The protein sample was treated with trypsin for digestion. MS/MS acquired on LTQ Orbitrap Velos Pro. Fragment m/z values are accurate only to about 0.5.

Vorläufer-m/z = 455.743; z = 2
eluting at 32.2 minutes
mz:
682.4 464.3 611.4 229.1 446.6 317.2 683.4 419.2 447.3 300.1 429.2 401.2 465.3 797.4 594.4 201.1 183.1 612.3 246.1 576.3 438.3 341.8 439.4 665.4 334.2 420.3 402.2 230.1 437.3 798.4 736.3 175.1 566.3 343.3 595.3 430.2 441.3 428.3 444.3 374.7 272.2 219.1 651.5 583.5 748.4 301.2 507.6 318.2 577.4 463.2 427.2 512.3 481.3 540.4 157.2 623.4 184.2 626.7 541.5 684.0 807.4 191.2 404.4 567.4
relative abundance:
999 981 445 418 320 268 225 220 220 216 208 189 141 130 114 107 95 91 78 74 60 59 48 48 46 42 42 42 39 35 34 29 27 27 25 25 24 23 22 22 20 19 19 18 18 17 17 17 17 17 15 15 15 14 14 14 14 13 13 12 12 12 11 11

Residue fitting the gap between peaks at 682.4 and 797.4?
The gap comes to 115.0. The residue that fits is aspartate (D), residue mass 115.0.

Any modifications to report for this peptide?
No.

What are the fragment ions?
175.1: y1, 201.1: a2, 229.1: b2, 246.1: y2, 272.2: a3, 300.1: b3, 317.2: y3, 341.8: y6++, 419.2: a4, 429.2: b4-H2O, 446.6: prec-H2O++, 464.3: y4, 465.3: y4 isotope, 566.3: a5, 576.3: b5-H2O, 577.4: b5-H2O isotope, 594.4: b5 or y5-NH3, 611.4: y5, 612.3: y5 isotope, 682.4: y6, 683.4: y6 isotope, 736.3: b7, 797.4: y7, 798.4: y7 isotope

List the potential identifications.
LDAFFAAR
How sure: 99%